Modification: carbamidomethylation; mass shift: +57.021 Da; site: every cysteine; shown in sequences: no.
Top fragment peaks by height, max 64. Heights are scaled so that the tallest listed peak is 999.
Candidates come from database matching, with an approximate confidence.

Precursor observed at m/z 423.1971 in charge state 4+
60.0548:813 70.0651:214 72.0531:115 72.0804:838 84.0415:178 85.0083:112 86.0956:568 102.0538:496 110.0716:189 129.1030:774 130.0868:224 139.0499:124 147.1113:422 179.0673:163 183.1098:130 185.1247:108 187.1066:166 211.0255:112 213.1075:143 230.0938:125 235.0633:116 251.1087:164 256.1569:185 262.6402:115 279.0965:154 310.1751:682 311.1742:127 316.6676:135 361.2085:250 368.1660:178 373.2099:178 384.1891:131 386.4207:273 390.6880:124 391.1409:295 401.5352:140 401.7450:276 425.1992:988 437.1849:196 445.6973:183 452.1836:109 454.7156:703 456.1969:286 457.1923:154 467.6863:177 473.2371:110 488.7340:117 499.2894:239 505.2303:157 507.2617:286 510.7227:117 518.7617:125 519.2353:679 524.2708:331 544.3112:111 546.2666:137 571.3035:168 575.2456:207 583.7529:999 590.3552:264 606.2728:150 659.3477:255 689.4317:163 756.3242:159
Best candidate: LNHREEEEEVDYK [0.99]
Modifications: none
Molecular formula: C71H108N20O28
Calculated monoisotopic mass: 1688.7642 Da
Mass error: -2.9 ppm
From protein: Nuclear polyadenylated RNA-binding protein 4 (L484_020568, W9SBD2)
Position in protein: 21-33
Observed mass: 1688.759 Da
Labelled peaks: imm. V = 72.0804; imm. L/I = 86.0956; imm. E = 102.0538; imm. H = 110.0716; y1-H2O = 129.1030; y1-NH3 = 130.0868; y1 = 147.1113; y3 2+ = 213.1075; y4 2+ = 262.6402; DY internal = 279.0965; y2 = 310.1751; b5-H2O 2+ = 316.6676; y3 = 425.1992; b7 2+ = 454.7156; y7 2+ = 456.1969; b8-NH3 2+ = 510.7227; b8 2+ = 519.2353; y4 = 524.2708; b9-NH3 2+ = 575.2456; b9 2+ = 583.7529

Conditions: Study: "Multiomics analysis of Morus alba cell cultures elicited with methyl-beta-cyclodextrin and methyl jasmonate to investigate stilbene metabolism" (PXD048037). The sample derives from Morus alba. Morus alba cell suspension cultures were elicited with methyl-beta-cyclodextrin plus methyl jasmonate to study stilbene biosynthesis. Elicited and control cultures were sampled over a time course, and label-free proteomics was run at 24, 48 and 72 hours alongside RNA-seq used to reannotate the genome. Recorded for this sample: material: suspension culture cells; extract: total protein, phenol extraction, tryptic digest. Proteins were proteolysed with trypsin. Acquisition: CID on 6550 iFunnel Q-TOF LC/MS.